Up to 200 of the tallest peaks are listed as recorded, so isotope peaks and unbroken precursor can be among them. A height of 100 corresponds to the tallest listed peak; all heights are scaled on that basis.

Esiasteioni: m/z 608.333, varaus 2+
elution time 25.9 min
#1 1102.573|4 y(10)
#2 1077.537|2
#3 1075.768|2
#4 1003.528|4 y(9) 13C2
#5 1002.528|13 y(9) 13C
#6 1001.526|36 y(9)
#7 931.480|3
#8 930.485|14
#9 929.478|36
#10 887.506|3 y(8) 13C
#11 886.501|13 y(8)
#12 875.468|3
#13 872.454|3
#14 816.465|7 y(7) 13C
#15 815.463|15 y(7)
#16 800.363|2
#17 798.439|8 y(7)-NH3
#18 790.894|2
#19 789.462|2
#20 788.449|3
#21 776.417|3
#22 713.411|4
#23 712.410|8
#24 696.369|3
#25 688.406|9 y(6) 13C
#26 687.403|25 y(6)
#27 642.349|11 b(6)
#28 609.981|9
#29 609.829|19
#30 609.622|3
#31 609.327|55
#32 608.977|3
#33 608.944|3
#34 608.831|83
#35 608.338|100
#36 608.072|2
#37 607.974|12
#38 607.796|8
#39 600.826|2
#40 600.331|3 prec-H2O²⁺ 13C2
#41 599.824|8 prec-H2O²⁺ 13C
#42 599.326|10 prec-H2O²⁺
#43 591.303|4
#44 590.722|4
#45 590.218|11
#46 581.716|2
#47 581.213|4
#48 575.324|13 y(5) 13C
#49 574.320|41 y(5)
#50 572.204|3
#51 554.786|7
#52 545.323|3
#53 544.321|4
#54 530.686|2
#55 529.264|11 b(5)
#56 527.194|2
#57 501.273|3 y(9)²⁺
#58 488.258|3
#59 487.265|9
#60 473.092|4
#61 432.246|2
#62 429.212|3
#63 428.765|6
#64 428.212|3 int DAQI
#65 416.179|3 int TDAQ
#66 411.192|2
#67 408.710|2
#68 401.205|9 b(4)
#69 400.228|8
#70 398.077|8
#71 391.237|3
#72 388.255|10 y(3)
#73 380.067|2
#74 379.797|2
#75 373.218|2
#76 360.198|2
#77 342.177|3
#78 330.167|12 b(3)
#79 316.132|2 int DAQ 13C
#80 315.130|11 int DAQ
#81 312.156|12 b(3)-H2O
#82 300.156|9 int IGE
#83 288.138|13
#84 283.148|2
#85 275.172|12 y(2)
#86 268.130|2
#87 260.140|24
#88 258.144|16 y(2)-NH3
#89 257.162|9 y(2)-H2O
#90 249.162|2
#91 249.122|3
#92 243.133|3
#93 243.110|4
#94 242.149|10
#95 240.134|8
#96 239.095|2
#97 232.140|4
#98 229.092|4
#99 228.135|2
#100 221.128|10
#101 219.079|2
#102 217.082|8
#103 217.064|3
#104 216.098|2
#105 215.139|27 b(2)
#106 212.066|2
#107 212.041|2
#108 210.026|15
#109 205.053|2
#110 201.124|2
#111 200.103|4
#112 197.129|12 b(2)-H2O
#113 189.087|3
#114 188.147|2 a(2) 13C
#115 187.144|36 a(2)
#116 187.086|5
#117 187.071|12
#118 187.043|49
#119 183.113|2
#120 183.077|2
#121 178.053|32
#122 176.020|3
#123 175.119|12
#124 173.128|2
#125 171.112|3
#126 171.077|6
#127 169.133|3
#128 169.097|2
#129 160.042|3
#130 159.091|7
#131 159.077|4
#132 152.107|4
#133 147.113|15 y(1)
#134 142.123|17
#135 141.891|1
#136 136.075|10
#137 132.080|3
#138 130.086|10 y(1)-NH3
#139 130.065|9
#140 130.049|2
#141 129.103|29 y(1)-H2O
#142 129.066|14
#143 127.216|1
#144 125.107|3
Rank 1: LTDAQIGEIQK
Probability correct: 0.99
Modifications: none
Molecular formula: C52H90N14O19
Calculated monoisotopic mass: 1214.6507 Da
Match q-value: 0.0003
Precursor neutral mass: 1214.651 Da

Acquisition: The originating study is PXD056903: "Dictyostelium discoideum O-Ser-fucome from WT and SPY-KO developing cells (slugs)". Sample source (organism): Dictyostelium discoideum. Conditions of this sample: strain: AX3; genotype: wild type; treatment: immunoprecipitation with anti-O-Ser-fucose antibody; extract: anti-FOS immunoprecipitate. Digestion was done with trypsin. Fragmentation by HCD; spectra measured on Q Exactive Plus.